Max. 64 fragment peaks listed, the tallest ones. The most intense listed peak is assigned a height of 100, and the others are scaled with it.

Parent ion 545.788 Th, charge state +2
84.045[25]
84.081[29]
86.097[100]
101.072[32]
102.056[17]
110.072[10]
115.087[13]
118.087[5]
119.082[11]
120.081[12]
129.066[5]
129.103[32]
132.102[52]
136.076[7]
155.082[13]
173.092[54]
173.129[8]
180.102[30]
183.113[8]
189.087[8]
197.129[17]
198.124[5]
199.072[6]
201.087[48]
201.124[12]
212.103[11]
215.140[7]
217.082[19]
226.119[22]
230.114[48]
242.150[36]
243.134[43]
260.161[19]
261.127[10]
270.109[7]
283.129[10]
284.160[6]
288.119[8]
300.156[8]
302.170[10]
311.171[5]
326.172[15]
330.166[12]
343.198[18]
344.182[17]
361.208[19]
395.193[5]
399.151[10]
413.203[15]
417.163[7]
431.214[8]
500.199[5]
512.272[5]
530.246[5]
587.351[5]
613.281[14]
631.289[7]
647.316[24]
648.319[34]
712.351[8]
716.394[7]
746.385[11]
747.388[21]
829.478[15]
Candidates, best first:
1) AESELTVTQL (confidence 0.99)
Modified residues: none
Intensity explained: 52%
Bonds covered: 8 of 9
From protein: Kanadaptin (SLC4A1AP, Q9BWU0)
Residues: 229-238
Neutral mass: 1089.561 Da
Order taken from the database: A1-E2
Identified fragments: 132.102 y1, 260.161 y2, 361.208 y3, 201.087 b2, 288.119 b3, 417.163 b4, 530.246 b5, 631.289 b6, 242.150 y2-18, 243.134 y2-17, 343.198 y3-18, 344.182 y3-17, 270.109 b3-18, 399.151 b4-18, 613.281 b6-18, 712.351 b7-18, 173.092 a2, 284.160 internal TVT-18, 302.170 internal TVT, 330.166 internal SEL, 431.214 internal SELT, 84.045 imm(E-18), 86.097 imm(L/I), 101.072 imm(Q), 102.056 imm(E)

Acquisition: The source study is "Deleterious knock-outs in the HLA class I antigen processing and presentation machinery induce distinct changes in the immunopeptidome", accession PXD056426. Organism: Homo sapiens. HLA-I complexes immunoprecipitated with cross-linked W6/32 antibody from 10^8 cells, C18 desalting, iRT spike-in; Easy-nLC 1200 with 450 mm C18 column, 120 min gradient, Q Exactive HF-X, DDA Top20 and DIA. Sample conditions: strain: HAP1; material: cultured cells; extract: HLA class I immunopeptides (W6/32 immunoprecipitation). No protease digestion was performed before the peptides were measured. Ions fragmented via HCD.